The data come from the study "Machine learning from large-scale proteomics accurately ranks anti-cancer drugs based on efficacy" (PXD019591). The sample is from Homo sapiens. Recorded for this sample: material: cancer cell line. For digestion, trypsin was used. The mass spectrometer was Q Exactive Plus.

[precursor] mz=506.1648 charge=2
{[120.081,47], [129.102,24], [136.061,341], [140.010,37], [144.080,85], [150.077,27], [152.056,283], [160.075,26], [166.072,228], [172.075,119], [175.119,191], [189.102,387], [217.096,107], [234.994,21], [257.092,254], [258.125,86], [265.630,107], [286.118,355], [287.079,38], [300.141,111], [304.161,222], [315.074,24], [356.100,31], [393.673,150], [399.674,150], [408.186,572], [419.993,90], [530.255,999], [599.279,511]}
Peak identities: 120.081 -> Imm-F, 140.010 -> a1, 175.119 -> y1, 217.096 -> b2-H3PO4, 265.630 -> y4^2, 287.079 -> a2, 300.141 -> y5-H3PO4^2, 304.161 -> y2, 315.074 -> b2, 530.255 -> y4, 599.279 -> y5-H3PO4
Proposed sequence: S[+79.9663]FS[+79.9663]PEER
Est. probability: 98%
Modified residues: phosphorylation on S1 and phosphorylation on S3
Chemical formula: C36H56N10O20P2
Error: +0.3 ppm
Bond coverage: 4 of 6
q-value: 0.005
Protein match: Tight junction protein 2 (TJP2, Q9UDY2)
Observed mass: 1010.315 Da